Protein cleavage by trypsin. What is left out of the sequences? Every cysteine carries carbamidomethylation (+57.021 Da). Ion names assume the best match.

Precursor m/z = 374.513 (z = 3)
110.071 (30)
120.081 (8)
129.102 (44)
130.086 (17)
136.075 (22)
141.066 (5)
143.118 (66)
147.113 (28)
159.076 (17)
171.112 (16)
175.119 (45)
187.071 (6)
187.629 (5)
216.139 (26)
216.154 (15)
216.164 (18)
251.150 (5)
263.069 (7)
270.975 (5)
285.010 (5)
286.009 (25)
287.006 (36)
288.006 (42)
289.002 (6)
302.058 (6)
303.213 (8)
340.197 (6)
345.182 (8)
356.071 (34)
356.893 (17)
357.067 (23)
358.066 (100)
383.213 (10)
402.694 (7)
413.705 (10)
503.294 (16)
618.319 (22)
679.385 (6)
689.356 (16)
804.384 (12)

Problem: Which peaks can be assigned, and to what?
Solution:
175.12 → y1 +R
303.21 → y2 +K
187.63 → y3++ +A
503.29 → y4 +E
618.32 → y5 +D
689.36 → y6 +A
345.18 → y6++
804.38 → y7 +D
402.69 → y7++
171.11 → b2 +GL
143.12 → a2

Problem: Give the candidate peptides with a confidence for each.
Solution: GLM(ox)DADEAKR
Est. probability: 99%
Alternative assignments: none in contention

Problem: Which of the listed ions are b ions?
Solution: b2.